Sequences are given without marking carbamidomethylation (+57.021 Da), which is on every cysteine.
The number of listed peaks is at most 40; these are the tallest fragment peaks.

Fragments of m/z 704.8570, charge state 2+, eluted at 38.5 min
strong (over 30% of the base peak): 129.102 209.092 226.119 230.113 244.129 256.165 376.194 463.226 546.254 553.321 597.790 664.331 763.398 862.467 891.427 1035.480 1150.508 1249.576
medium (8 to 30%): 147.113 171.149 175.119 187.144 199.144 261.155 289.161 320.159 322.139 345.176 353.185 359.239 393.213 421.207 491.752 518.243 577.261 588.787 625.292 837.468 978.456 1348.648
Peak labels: {"147.113": "y1 +K", "261.155": "y2 +N", "491.752": "y9++", "597.790": "y11++ +PD", "978.456": "b9", "129.102": "y1-H2O", "244.129": "y2-NH3", "588.787": "y11-H2O++", "187.144": "a2"}
Match: LTPDHDALDVANK
How sure: 90%
Elemental formula: C60H97N17O22
Monoisotopic mass: 1407.6994 Da
Mass error: +0.0 ppm
Intensity explained: 25%
Backbone bonds with an ion: 5 of 12
Residues the ladder does not order: L1-T2, P3-D4, H5-D9, V10-A11

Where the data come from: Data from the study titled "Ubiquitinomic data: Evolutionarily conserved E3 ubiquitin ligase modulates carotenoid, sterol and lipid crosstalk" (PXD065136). The material is from Phaffia rhodozyma. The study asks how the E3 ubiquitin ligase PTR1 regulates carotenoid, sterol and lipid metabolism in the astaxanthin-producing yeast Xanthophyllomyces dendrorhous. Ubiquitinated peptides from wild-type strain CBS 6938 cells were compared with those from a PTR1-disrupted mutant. Experimental condition: strain: CBS 6938; genotype: wild type; material: cells; time: 12 h culture; extract: K-ε-GG ubiquitin remnant peptide enrichment. Proteins were proteolysed with trypsin. For these measurements the instrument was Q Exactive HF-X and fragmentation was done by HCD.